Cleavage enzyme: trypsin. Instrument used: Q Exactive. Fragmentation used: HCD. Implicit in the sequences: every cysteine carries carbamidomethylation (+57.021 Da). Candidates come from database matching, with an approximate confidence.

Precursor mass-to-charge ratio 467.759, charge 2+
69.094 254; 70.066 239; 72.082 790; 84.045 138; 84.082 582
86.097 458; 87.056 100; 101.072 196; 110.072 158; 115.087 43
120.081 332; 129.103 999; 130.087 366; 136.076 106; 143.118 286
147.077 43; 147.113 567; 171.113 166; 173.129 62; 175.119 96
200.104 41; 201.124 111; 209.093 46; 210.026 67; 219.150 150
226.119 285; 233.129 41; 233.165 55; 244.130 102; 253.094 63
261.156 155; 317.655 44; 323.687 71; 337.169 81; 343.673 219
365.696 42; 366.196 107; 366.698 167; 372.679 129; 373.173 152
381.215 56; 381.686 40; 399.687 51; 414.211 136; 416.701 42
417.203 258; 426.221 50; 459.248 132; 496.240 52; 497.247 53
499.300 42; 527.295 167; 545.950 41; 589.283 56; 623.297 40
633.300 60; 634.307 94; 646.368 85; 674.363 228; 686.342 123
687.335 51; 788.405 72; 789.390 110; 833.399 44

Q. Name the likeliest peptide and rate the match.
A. AARDIFNK (secure)

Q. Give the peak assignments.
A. 129.103 = y1-H2O, 84.082 = K-NH3 immonium, 147.113 = y1, 86.097 = L/I immonium, 130.087 = y1-NH3, 120.081 = F immonium, 674.363 = b6, 527.295 = b5, 261.156 = y2, 414.211 = b4, 459.248 = precursor-NH3²⁺, 244.130 = y2-NH3, 87.056 = N immonium, 646.368 = a6, 788.405 = b7, 115.087 = a2, 499.300 = a5

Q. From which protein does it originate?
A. Non-selective voltage-gated ion channel VDAC2 (Vdac2, Q60930), residues 25 to 32.